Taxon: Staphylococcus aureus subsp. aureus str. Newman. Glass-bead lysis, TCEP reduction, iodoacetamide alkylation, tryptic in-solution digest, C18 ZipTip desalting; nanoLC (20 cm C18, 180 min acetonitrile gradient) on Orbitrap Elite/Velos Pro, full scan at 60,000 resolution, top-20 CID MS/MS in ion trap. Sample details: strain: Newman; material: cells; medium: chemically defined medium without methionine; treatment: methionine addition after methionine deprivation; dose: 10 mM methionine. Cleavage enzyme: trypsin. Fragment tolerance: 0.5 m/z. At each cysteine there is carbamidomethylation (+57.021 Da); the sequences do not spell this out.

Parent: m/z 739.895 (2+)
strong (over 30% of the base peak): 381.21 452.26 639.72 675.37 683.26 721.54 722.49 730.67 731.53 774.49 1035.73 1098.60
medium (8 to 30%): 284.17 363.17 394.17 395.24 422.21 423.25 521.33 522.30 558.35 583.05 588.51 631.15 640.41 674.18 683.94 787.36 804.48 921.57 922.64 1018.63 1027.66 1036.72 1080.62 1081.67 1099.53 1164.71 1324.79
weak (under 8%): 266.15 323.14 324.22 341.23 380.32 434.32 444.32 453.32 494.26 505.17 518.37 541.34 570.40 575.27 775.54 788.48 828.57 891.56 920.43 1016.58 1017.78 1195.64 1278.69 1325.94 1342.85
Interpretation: LSNENFVSK[+8.0142]APEK[+8.0142] - almost certain, 99%
Molecular formula: C52[13C]12H103N13[15N]4O22 | Explained intensity: 66% | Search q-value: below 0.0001 | Source protein: Valine--tRNA ligase (valS, A6QHJ8) | Residues: 836-848 | Neutral mass: 1477.775 Da | Residues the ladder does not order: none
Identified fragments:
- 675.37: y6
- 730.67: precursor-H2O²⁺
- 381.21: y3
- 1098.60: b10
- 683.26: y12²⁺
- 639.72: y11²⁺
- 1035.73: y9
- 452.26: y4
- 774.49: y7
- 921.57: y8
- 1099.53: b10 isotope
- 1080.62: b10-H2O
- 588.51: y5
- 1027.66: b9
- 1324.79: b12
- 583.05: y10²⁺
- 1036.72: y9 isotope
- 1018.63: y9-NH3
- 787.36: b7-NH3
- 1164.71: y10
- 284.17: y2
- 1081.67: b10-H2O isotope
- 922.64: y8 isotope
- 363.17: y3-H2O
- 804.48: b7
- 558.35: b5
- 570.40: y5-H2O
- 444.32: b4
- 1278.69: y11
- 541.34: b5-NH3
- 775.54: y7 isotope
- 453.32: y4 isotope
- 891.56: b8
- 434.32: y4-H2O
- 788.48: b7-NH3 isotope
- 1195.64: b11
- 266.15: y2-H2O
- 518.37: y9²⁺
- 1325.94: b12 isotope